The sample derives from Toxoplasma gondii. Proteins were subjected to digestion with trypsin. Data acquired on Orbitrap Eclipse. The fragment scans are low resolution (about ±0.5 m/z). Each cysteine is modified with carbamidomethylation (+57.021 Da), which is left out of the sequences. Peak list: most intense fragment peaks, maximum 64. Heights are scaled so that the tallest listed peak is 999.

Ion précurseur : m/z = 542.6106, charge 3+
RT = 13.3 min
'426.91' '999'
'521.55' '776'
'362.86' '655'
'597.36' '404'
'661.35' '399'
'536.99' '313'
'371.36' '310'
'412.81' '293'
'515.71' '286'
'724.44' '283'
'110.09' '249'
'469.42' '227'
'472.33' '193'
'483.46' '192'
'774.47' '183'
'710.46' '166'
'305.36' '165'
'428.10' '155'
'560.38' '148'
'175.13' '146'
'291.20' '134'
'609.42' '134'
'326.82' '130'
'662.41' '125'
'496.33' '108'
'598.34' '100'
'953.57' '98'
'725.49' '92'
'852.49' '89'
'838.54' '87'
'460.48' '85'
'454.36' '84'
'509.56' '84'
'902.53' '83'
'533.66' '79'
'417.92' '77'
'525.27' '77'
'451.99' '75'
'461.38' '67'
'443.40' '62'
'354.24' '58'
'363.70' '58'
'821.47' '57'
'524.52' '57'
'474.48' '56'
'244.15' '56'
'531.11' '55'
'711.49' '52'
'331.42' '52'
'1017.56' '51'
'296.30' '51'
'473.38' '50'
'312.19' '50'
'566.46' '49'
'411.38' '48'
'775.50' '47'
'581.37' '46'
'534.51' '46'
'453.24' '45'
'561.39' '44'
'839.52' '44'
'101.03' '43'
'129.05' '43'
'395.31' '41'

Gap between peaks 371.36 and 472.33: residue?
The gap comes to 100.97. The residue that fits is threonine (T), residue mass 101.05.

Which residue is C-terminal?
Arginine (R)

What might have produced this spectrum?
RTLTHDQITTM(ox)HR [confident]

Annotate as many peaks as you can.
immonium H	110.09
y1	175.13
b5(2+)	305.36
y2	312.19
y5(2+)	331.42
b6(2+)	362.86
b3	371.36
b7-H2O(2+)	417.92
b7(2+)	426.91
y7(2+)	451.99
b4-H2O	454.36
b4	472.33
b4 M+1	473.38
b8(2+)	483.46
y8(2+)	509.56
precursor-H2O(3+)	536.99
y4	560.38
y4 M+1	561.39
a5	581.37
b5	609.42
y5	661.35
y5 M+1	662.41
b6	724.44
b6 M+1	725.49
y6	774.47
y6 M+1	775.50
b7	852.49
y7	902.53
y8	1017.56

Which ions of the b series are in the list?
b3, b4, b5, b6, b7 and b8.

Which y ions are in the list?
y1, y2, y4, y5, y6, y7 and y8.

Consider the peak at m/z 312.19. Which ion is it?
The peak at m/z 312.19 comes from y2, that is, the last 2 residues (HR), charge 1+.